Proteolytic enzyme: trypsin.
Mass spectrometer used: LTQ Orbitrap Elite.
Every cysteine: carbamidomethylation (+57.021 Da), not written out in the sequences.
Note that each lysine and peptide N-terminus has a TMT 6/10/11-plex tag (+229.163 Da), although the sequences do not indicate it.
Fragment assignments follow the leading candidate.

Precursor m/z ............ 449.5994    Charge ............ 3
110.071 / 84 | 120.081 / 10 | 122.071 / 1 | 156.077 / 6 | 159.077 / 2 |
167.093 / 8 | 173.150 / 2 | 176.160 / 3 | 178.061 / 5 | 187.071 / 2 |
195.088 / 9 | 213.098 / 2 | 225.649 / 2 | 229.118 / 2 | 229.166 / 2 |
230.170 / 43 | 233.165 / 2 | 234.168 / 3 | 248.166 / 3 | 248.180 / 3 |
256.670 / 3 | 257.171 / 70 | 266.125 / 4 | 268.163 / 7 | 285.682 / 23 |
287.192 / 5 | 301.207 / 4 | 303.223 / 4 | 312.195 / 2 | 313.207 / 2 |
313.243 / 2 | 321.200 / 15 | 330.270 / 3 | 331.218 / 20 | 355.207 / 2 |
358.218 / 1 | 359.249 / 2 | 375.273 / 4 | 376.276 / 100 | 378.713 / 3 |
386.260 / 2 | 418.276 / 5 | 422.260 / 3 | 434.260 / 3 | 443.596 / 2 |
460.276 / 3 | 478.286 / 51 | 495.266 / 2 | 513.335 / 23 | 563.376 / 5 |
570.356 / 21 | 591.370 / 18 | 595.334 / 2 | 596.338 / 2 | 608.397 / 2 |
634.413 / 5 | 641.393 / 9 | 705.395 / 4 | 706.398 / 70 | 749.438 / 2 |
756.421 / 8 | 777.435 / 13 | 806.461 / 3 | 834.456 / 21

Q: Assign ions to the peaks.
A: 376.28 y1 +K, 513.34 y2 +H, 257.17 y2(2+), 570.36 y3 +G, 285.68 y3(2+), 641.39 y4 +A, 321.20 y4(2+), 756.42 y5 +D, 378.71 y5(2+), 331.22 b1 +T, 478.29 b2 +F, 591.37 b3 +L, 706.40 b4 +D, 777.44 b5 +A, 834.46 b6 +G, 359.25 y1-17, 460.28 b2-18, 303.22 a1, 563.38 a3, 749.44 a5, 806.46 a6, 443.60 precursor-18(3+), 159.08 internal-DA-28, 167.09 internal-GH-28, 187.07 internal-DA, 195.09 internal-GH, 229.12 internal-LD, 266.13 internal-AGH, 110.07 imm H, 120.08 imm F, 230.17 whole tag

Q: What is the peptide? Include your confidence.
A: TFLDAGHK
Confidence: 99%

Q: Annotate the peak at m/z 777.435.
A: Ion: b5. m/z: 777.435. Corresponds to the first 5 residues (TFLDA), charge 1+.